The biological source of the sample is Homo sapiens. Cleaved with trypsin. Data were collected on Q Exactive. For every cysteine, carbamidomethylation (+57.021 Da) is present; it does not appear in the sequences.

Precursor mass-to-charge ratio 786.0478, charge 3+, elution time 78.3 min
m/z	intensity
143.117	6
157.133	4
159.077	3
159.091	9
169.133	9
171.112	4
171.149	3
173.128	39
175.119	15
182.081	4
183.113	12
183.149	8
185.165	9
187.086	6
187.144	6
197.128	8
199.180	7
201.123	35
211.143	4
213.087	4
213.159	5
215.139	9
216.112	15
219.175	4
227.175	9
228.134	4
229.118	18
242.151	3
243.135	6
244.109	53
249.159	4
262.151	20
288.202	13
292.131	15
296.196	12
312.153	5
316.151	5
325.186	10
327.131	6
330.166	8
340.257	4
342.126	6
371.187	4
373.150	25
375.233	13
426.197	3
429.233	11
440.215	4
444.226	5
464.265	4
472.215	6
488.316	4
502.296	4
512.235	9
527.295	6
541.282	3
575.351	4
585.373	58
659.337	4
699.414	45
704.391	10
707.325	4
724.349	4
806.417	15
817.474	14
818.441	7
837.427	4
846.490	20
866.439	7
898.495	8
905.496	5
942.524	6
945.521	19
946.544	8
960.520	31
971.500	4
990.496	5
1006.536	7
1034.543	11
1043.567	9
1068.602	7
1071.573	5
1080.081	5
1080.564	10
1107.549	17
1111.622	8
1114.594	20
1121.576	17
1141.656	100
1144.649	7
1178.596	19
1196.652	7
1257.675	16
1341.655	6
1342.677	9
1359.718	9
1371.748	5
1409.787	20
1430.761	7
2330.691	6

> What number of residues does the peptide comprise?
It has 20 residues.

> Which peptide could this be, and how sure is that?
GWEVVESDLYAM(ox)NFNPIISR, confident, 99%

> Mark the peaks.
mz,ion
585.373,y5
244.109,b2
699.414,y6
960.520,y8
373.150,b3
846.490,y7
1114.594,y10-CH4SO
262.151,y2
1178.596,y10
1107.549,y9
216.112,a2
175.119,y1
375.233,y3
325.186,int NPI
159.091,imm. W
1043.567,y9-CH4SO
472.215,b4
942.524,y8-H2O
1341.655,y11
316.151,int VES
444.226,a4
488.316,y4